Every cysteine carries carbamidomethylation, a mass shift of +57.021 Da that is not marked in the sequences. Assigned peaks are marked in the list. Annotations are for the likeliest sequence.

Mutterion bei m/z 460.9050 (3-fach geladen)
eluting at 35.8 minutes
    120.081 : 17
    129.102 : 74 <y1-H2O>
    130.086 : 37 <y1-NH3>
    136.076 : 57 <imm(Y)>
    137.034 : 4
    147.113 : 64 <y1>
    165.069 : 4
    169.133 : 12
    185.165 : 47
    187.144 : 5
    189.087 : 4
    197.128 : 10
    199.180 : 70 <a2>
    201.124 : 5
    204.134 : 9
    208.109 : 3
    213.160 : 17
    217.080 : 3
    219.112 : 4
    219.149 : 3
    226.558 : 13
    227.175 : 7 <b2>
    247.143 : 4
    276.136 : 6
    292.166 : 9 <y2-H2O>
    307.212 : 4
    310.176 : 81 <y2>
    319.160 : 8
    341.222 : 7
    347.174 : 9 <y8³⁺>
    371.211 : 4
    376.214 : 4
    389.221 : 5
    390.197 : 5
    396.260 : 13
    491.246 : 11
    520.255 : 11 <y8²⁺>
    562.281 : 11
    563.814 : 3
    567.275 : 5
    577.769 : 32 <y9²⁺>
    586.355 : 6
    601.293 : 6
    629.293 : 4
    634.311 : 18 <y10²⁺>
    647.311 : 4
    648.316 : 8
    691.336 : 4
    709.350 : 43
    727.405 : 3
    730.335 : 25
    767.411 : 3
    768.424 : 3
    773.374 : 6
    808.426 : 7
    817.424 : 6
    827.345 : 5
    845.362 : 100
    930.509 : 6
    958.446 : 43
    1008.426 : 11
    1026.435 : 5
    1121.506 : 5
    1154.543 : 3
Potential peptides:
1. LIDTIRDEDYK	99%
Modified residues: none | Elemental formula: C60H97N15O22 | Theoretical neutral mass: 1379.6933 Da | Backbone bonds with an ion: 5 of 10 | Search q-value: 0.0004 | Protein: Domain HDIG-containing protein (Ferpe_1269, H9UCV6) | Position in protein: 134-144 | Observed mass: 1379.693 Da | Order taken from the database: T4-D9
Looks chimeric with: IVFATADGK (2+, m/z 461.25): 204.134 (y2), 213.160 (b2), 319.160 (y3), 390.197 (y4), 491.246 (y5), 562.281 (y6), 709.350 (y7)

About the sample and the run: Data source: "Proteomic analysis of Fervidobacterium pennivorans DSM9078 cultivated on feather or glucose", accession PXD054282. The sample was obtained from Fervidobacterium pennivorans DSM 9078. The sample: strain: DSM 9078; genome: CP003260. Digestion was done with trypsin. Source instrument: Orbitrap Exploris 480.